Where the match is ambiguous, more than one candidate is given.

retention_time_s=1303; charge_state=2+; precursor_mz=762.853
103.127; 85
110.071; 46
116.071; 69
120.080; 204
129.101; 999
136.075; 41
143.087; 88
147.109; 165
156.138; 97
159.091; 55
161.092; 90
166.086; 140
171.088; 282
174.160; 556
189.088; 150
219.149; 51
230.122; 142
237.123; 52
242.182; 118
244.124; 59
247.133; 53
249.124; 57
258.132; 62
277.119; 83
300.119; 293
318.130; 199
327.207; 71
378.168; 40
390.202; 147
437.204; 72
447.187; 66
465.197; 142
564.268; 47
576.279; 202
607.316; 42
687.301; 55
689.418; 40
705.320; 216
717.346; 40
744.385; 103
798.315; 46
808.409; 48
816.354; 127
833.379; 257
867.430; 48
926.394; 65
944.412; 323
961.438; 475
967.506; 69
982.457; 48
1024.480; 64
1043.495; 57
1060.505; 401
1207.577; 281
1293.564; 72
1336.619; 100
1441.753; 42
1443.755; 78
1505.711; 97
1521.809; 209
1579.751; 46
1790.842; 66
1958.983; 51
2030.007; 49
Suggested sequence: STEFVQQEWNEK
Confidence: 99%
Modified residues: none
Molecular formula: C67H97N17O24
Calculated monoisotopic mass: 1523.6892 Da
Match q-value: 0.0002
Stretches of unproven order: S1-T2, N10-K12
Ions assigned: 120.080 imm(F), 129.101 y1-H2O, 159.091 imm(W), 161.092 a2, 189.088 b2, 249.124 internal-EF-CO, 277.119 internal-EF, 300.119 b3-H2O, 318.130 b3, 378.168 internal-TEF, 390.202 y3, 437.204 a4, 447.187 b4-H2O, 465.197 b4, 564.268 b5, 576.279 y4, 705.320 y5, 816.354 y6-NH3, 833.379 y6, 944.412 y7-NH3, 961.438 y7, 1060.505 y8, 1207.577 y9, 1336.619 y10

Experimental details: Enzymatic digestion was performed using trypsin.